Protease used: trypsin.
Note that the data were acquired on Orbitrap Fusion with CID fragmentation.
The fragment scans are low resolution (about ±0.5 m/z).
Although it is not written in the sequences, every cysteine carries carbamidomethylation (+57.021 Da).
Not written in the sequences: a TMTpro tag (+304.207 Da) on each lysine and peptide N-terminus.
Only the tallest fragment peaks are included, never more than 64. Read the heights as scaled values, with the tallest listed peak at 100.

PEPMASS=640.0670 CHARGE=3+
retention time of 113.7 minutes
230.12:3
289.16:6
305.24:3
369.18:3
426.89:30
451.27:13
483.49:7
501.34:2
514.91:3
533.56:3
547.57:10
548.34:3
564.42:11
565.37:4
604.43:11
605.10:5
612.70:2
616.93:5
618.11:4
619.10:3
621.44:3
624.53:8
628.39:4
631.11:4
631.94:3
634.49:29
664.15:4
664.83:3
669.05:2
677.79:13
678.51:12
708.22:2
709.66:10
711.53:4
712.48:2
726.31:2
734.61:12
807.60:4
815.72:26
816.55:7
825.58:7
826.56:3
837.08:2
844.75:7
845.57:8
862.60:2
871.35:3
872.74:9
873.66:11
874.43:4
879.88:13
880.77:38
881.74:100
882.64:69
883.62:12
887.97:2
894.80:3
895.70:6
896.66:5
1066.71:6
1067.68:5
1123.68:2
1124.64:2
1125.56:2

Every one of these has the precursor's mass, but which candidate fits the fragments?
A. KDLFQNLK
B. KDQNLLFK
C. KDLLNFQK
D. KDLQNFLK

Choice D, KDLQNFLK. A count of matched b and y ions gives 10 for A, 9 for B, 8 for C and 13 for D.

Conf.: confident, 99%
Identified fragments:
426.89  b2++
634.49  parent-H2O+++
677.79  b6++
451.27  y1
734.61  b7++
564.42  y2
604.43  b5++
709.66  a1
547.57  b4++
825.58  y4
1066.71  y6
1067.68  y6 M+1
711.53  y3
565.37  y2 M+1
826.56  y4 M+1
712.48  y3 M+1